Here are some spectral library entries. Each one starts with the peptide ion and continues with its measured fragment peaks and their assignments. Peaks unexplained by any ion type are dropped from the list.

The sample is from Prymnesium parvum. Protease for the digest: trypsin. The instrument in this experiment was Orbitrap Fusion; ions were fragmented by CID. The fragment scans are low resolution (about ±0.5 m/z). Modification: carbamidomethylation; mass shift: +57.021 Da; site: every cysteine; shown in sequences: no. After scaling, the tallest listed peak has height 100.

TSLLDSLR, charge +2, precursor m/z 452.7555
161.1 14 a2
175.1 4 y1
189.1 36 b2
284.2 50 b3-H2O
288.2 6 y2
302.2 23 b3
358.7 20 y6^2
375.3 17 y3
387.3 11 a4
397.2 6 b4-H2O
415.2 30 b4
443.7 54 prec-H2O^2
490.3 78 y4
530.3 10 b5
603.4 92 y5
716.4 100 y6
717.5 2 y6 iso1
803.4 4 y7
P(correct): 99%